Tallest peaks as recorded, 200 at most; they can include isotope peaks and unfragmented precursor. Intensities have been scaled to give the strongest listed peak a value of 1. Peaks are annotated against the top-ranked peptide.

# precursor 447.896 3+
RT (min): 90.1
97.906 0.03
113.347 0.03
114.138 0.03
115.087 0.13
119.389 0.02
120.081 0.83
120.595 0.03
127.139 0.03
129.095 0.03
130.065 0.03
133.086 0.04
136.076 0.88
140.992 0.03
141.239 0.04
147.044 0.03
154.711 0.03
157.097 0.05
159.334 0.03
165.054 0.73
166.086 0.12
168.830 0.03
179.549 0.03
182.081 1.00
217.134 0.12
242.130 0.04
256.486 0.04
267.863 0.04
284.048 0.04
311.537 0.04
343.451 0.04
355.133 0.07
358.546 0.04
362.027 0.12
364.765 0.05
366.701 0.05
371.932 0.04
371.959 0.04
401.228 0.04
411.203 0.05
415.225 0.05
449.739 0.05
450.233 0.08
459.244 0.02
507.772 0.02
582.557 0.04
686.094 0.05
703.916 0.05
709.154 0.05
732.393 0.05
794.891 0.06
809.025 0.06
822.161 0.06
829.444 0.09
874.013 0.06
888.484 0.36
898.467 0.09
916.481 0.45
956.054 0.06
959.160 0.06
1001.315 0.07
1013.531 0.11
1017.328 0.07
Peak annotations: 182.081 (y1) | 136.076 (immonium Y) | 120.081 (immonium F) | 916.481 (b7) | 888.484 (a7) | 1013.531 (b8) | 898.467 (b7-18) | 829.444 (b6) | 450.233 (b7-17^2) | 732.393 (b5) | 415.225 (b6^2) | 449.739 (b7-18^2) | 366.701 (b5^2)
Candidates, best first:
1. KRWNFPSPFY, 0.99
PTMs: none
Chemical formula: C67H88N16O14
Calculated monoisotopic mass: 1340.6666 Da
Matched intensity: 57%
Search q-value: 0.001
Taxon: Homo sapiens
Measured neutral mass: 1340.666 Da

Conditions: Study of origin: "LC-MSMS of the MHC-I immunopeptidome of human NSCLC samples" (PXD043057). The origin of the sample is Homo sapiens. Experimental condition: material: lung tumor tissue; clinical group: non-small cell lung carcinoma; extract: MHC class I immunoprecipitation (W6/32), eluted peptides. No protease step here; the peptides were measured undigested. For these measurements the instrument was orbitrap.